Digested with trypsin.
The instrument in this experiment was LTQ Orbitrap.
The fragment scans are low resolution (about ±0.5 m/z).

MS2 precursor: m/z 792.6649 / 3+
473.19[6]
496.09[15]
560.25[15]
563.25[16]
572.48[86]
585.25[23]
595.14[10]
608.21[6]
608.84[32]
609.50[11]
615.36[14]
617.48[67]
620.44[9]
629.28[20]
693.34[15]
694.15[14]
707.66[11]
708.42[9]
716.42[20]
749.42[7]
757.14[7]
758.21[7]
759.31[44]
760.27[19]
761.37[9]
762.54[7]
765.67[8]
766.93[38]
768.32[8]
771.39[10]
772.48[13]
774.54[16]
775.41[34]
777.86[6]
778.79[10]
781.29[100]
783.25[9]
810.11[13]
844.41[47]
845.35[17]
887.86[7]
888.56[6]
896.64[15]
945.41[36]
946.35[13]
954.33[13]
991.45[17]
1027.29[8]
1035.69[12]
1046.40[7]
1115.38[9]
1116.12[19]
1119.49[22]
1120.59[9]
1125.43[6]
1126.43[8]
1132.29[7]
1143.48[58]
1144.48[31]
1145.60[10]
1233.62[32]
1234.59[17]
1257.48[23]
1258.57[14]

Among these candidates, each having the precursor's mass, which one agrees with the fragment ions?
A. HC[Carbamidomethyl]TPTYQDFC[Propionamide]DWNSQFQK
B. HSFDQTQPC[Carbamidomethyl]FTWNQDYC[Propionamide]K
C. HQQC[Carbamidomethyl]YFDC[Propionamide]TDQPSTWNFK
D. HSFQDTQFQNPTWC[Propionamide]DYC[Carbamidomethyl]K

D

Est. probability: 0.90
Explained peaks: y6++ 473.19, b9++ 560.25, y8++ 572.48, y4 585.25, b10-H2O++ 608.21, b5 615.36, b10++ 617.48, y9-H2O++ 620.44, y9++ 629.28, y10++ 693.34, b6 or b12++ 716.42, y5 759.31, y5 isotope 760.27, y11++ 766.93, b7 844.41, b7 isotope 845.35, b14++ 896.64, y6 945.41, y6 isotope 946.35, b8 991.45, b16++ 1035.69, y7 1046.40, b17++ 1115.38, b9 1119.49, b9 isotope 1120.59, y8-H2O 1125.43, y8-NH3 1126.43, y8 1143.48, y8 isotope 1144.48, b10 1233.62, b10 isotope 1234.59, y9 1257.48, y9 isotope 1258.57